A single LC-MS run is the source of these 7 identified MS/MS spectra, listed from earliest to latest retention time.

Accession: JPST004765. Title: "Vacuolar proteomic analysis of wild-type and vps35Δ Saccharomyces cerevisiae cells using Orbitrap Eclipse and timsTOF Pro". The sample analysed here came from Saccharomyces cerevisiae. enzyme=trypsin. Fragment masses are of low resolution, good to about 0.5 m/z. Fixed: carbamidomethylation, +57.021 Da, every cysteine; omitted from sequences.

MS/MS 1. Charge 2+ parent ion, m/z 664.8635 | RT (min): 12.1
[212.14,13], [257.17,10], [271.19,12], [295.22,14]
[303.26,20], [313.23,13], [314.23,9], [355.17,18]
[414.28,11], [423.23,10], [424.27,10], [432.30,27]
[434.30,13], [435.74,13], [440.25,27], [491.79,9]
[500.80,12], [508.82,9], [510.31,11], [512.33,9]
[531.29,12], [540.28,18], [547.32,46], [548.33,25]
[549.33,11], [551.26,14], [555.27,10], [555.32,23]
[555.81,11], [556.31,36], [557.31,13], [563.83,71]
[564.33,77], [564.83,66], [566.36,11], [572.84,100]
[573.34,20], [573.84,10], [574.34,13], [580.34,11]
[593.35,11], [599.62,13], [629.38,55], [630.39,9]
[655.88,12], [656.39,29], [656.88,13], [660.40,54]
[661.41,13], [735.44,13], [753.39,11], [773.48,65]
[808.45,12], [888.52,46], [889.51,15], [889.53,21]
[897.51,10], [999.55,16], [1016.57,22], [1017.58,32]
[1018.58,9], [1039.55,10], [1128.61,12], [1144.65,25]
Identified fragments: {"y2": 303.26, "y3": 432.30, "y4": 547.32, "y5": 660.40, "y6": 773.48, "y7": 888.52, "y8": 1016.57, "y8++": 508.82, "y9": 1144.65, "y9++": 572.84, "y10++": 629.38, "b3": 313.23, "b5": 556.31, "b8": 897.51, "y3-H2O": 414.28, "y8-NH3": 999.55, "y9-H2O++": 563.83, "b3-H2O": 295.22, "b4-H2O": 423.23, "parent-H2O++": 655.88, "b5 13C": 557.31, "y5 13C": 661.41, "y7 13C": 889.51}
Peptide candidates: {"AIQQDLLDEKR": 0.99}
Intensity explained: 50%
Organism: Saccharomyces cerevisiae

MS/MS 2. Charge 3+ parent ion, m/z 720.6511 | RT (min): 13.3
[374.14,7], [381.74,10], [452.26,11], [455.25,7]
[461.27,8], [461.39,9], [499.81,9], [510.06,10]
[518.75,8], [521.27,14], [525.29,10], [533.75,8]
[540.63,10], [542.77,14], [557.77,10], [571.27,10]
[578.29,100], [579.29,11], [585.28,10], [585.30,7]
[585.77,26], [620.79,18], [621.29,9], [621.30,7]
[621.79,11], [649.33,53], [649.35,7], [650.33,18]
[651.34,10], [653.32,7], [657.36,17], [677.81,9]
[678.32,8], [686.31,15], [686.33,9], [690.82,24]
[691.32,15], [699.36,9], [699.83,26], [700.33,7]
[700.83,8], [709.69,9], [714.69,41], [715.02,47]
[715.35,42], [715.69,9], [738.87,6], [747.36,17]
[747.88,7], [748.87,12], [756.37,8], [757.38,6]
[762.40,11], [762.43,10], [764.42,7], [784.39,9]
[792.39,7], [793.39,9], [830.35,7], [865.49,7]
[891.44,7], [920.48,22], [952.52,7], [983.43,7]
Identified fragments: {"y5": 521.27, "y6": 578.29, "y7": 649.33, "y8": 762.40, "y8++": 381.74, "y10": 920.48, "b11++": 585.28, "b12++": 620.79, "b14++": 699.83, "b15++": 756.37, "b3-H2O": 374.14, "b14-H2O++": 690.82, "b15-H2O++": 747.36, "parent-H2O+++": 715.02, "y6 13C": 579.29}
Peptide candidates: {"M[Oxidation]DEVHGGSPWGAGTIAGSDGSR": 0.90}
Intensity explained: 42%
Organism: Saccharomyces cerevisiae

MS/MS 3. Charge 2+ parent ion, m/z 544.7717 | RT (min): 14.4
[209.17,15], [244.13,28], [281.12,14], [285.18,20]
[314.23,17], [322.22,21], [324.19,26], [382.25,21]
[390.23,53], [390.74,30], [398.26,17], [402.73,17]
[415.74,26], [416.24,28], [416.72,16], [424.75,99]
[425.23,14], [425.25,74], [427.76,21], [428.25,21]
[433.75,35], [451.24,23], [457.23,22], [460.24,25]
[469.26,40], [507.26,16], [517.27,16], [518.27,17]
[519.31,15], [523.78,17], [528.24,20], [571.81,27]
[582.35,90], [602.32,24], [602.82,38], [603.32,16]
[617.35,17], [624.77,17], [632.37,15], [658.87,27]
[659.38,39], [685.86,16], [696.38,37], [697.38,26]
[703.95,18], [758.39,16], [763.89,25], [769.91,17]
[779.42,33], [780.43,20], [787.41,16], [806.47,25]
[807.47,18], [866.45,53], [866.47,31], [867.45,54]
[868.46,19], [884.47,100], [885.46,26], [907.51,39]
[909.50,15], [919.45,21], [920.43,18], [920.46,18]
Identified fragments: {"y5": 507.26, "b2": 285.18, "b3": 382.25, "b4": 469.26, "b5": 582.35, "b6": 696.38, "b8": 884.47, "b4-H2O": 451.24, "b7-H2O": 779.42, "b8-H2O": 866.45, "b8 13C": 885.46}
Peptide candidates: {"HFPSINTSVS": 0.99}
Intensity explained: 26%
Organism: Saccharomyces cerevisiae

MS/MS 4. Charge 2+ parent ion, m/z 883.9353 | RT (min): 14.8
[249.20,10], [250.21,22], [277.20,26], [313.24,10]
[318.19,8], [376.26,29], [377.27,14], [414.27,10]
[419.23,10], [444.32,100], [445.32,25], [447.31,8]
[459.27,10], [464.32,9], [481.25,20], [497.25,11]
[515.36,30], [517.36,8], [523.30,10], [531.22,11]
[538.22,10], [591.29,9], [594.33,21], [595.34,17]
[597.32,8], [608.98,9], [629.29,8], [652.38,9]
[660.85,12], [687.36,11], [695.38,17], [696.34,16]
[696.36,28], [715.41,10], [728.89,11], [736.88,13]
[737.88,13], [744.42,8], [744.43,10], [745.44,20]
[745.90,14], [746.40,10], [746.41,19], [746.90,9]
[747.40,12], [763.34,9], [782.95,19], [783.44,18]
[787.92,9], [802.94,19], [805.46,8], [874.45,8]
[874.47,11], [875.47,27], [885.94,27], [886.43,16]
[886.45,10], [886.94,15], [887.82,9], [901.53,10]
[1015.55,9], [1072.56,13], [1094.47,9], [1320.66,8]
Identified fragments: {"y4": 444.32, "y5": 515.36, "y7": 744.43, "y10": 1015.55, "y11": 1072.56, "y13": 1320.66, "y13++": 660.85, "y14++": 696.36, "y15++": 745.90, "b2": 277.20, "b3": 376.26, "b4": 447.31, "b5": 594.33, "b6": 695.38, "a2": 249.20, "a4": 419.23, "y4 13C": 445.32}
Peptide candidates: {"YLVAM[Oxidation]TGDGVNDAPSLK": 0.99}
Intensity explained: 38%

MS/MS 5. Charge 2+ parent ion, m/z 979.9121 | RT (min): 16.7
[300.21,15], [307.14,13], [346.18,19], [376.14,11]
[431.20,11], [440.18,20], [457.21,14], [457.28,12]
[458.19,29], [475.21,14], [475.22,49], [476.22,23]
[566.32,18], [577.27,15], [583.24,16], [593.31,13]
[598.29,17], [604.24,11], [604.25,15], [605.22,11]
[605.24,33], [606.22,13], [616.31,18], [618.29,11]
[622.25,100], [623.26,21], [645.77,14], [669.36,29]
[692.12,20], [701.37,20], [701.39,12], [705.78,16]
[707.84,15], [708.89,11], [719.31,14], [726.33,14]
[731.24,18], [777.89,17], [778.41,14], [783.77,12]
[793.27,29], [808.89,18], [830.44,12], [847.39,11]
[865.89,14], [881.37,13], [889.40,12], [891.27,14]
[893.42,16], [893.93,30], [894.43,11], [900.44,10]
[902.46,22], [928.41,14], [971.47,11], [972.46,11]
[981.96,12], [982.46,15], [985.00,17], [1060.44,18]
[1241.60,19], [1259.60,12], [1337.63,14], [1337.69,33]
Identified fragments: {"y7": 900.44, "y11": 1337.69, "y11++": 669.36, "b4": 346.18, "b5": 475.22, "b6": 622.25, "b7": 719.31, "b12": 1259.60, "y3-NH3": 440.18, "b5-NH3": 458.19, "b6-H2O": 604.25, "b6-NH3": 605.24, "b7-H2O": 701.37, "b12-H2O": 1241.60, "y3 or b5-H2O": 457.21, "b6-NH3 13C": 606.22, "b6 13C": 623.26}
Peptide candidates: {"SSGNEM[Oxidation]PPQDAEGWFYK": 0.85}
Intensity explained: 39%

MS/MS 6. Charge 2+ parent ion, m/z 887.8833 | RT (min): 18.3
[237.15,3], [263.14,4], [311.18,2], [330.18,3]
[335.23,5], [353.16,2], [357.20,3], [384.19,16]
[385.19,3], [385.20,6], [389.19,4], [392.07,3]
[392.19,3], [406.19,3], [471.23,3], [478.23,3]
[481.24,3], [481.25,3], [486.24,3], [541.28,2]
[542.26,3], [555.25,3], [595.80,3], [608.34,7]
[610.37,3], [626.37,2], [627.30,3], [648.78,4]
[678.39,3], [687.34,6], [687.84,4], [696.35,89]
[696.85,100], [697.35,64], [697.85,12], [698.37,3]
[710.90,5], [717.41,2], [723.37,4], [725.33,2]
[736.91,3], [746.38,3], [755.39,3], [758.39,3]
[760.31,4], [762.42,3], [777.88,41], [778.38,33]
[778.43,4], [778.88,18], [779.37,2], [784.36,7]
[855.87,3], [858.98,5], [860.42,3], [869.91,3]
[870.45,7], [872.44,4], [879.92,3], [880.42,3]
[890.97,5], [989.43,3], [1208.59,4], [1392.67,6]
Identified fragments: {"y3": 335.23, "y5": 608.34, "y6": 723.37, "y7": 870.45, "y12++": 696.35, "y13++": 777.88, "b3": 384.19, "b4": 481.25, "a6": 627.30, "b3 13C": 385.19}
Peptide candidates: {"GYYPSSSYFDSWSTK": 0.99}
Intensity explained: 31%
Organism: Saccharomyces cerevisiae

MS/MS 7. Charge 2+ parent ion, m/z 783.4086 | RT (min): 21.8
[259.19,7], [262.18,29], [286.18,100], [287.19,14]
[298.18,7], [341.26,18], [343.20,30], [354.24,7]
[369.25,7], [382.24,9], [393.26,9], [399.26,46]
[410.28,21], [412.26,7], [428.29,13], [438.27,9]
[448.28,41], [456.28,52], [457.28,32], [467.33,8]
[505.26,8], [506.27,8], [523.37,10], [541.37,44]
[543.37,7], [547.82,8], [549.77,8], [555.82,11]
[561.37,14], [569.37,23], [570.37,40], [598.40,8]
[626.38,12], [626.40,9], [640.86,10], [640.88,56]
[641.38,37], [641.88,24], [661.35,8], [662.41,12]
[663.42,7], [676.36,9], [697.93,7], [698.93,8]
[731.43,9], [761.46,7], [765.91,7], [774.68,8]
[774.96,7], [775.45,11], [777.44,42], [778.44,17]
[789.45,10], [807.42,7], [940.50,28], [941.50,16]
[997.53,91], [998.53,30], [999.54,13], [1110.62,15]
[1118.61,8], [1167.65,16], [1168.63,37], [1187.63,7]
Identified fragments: {"y2": 262.18, "y4": 448.28, "y5": 561.37, "y6": 662.41, "y7": 777.44, "y8": 940.50, "y9": 997.53, "y10": 1110.62, "y10++": 555.82, "y11": 1167.65, "y12++": 640.88, "b3": 286.18, "b4": 399.26, "b5": 456.28, "b6": 569.37, "b7": 626.38, "b8": 789.45, "b11": 1118.61, "y3-H2O": 343.20, "y5-H2O": 543.37, "b4-NH3": 382.24, "b5-H2O": 438.27, "b12-H2O": 1187.63, "a5": 428.29, "a6": 541.37, "a7": 598.40, "a8": 761.46, "parent-H2O++": 774.68, "y7 13C": 778.44, "y8 13C": 941.50, "y9 13C": 998.53}
Peptide candidates: {"DGILGLGYDTISVDK": 0.99}
Intensity explained: 65%
Organism: Saccharomyces cerevisiae